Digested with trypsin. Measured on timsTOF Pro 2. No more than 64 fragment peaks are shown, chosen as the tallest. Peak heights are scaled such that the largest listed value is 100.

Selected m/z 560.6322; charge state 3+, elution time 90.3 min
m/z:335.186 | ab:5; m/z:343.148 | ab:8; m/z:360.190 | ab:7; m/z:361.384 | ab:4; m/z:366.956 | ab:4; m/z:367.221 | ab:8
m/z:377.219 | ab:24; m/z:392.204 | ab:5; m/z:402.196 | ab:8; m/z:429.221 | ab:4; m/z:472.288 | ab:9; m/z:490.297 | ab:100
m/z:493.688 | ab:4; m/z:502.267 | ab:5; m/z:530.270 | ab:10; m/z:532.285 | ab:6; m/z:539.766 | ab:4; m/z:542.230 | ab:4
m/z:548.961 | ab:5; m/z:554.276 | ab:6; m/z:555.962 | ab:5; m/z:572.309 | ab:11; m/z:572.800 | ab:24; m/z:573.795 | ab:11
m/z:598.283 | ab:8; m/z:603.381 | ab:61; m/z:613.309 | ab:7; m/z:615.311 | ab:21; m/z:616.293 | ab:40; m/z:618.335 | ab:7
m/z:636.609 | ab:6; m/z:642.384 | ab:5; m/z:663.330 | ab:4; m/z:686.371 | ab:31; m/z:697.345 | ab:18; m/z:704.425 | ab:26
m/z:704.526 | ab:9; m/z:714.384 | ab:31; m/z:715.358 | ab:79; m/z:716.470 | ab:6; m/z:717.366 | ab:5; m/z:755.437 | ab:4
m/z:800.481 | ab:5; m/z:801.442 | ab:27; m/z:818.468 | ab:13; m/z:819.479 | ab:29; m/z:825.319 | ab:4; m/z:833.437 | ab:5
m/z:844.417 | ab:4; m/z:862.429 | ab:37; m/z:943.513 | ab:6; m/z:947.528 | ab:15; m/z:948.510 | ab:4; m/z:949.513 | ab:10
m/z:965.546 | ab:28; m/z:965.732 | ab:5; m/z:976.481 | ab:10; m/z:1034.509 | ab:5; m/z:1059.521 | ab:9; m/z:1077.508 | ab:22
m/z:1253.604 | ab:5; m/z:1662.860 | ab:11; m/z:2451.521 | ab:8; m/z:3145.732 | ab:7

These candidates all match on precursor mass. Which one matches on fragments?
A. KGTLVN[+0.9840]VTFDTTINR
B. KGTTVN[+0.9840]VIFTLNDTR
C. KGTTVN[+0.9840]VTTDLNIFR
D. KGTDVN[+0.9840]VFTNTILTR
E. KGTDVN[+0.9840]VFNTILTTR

Option E. b and y ions matched to peaks: 1 for A, 1 for B, 0 for C, 8 for D and 12 for E.

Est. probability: 98%
Fragment annotation: 360.190 [y3-NH3], 377.219 [y3], 402.196 [b4], 472.288 [y4-H2O], 490.297 [y4], 598.283 [b6-H2O], 603.381 [y5], 616.293 [b6], 697.345 [b7-H2O], 704.425 [y6], 715.358 [b7], 801.442 [y7-NH3], 818.468 [y7], 844.417 [b8-H2O], 862.429 [b8], 947.528 [y8-H2O], 948.510 [y8-NH3], 965.546 [y8], 976.481 [b9], 1059.521 [b10-H2O], 1077.508 [b10]